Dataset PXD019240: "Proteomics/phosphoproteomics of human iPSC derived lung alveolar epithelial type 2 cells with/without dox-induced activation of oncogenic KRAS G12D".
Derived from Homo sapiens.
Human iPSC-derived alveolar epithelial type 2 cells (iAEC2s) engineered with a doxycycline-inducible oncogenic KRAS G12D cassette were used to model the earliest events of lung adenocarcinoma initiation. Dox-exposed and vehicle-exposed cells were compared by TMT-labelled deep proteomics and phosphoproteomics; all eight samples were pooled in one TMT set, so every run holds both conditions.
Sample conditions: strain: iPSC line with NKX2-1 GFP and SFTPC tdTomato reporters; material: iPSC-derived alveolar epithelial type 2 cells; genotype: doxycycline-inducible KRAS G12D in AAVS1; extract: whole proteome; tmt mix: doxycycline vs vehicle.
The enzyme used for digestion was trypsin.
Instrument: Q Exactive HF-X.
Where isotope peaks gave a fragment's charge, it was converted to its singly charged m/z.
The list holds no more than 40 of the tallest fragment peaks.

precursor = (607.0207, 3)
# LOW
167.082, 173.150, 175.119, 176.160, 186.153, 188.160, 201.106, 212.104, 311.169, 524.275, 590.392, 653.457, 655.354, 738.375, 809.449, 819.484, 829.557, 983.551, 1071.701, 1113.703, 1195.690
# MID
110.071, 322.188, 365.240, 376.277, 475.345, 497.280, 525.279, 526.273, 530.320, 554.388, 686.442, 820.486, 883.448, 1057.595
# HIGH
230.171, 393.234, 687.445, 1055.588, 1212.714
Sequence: K(tmt)PVVPSVPMASPAPGR [tentative]; else (tmt)-KPVVPSVPMASPAPGR [doubtful]
Measured neutral mass: 1818.040 Da
Assigned peaks under the best match: 175.119 y(1), 230.171 tag ion, 497.280 y(5), 526.273 y(11)-H2O++, 554.388 b(3), 653.457 b(4), 655.354 y(7), 883.448 y(9)